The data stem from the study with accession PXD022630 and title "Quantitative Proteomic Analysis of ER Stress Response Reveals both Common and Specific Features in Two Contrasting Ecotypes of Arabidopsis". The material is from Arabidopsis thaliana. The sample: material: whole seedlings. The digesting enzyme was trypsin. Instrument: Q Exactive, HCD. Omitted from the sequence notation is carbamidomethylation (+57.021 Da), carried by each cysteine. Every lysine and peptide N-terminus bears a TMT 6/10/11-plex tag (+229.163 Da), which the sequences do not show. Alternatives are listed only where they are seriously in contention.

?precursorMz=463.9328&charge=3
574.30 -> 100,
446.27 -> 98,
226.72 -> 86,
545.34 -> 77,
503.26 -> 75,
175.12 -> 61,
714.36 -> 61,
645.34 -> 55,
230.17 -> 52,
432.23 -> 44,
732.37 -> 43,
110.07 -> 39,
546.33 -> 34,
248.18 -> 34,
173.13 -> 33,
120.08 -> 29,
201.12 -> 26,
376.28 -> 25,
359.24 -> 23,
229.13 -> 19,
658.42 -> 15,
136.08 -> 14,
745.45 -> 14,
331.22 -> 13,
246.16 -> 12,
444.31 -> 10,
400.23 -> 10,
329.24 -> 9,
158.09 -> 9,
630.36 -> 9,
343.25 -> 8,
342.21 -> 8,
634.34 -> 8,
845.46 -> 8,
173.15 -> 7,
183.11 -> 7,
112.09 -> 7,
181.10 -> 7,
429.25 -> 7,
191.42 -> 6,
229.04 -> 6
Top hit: SDAAASLVSLAR
ID confidence: 99%
Calculated mass: 1388.7826 Da; Precursor mass error: -4.4 ppm; Bonds covered: 10 of 11; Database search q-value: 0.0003; Measured neutral mass: 1388.777 Da; Stretches of unproven order: S1-D2
Ion assignments:
175.12: y1
246.16: y2
359.24: y3
446.27: y4
545.34: y5
658.42: y6
745.45: y7
432.23: b2
503.26: b3
574.30: b4
645.34: b5
732.37: b6
845.46: b7
158.09: y1-NH3
229.13: y2-NH3
342.21: y3-NH3
429.25: y4-NH3
714.36: b6-H2O
173.13: internal SL-CO
183.11: internal SL-H2O
201.12: internal SL
112.09: imm R-NH3
230.17: cleaved tag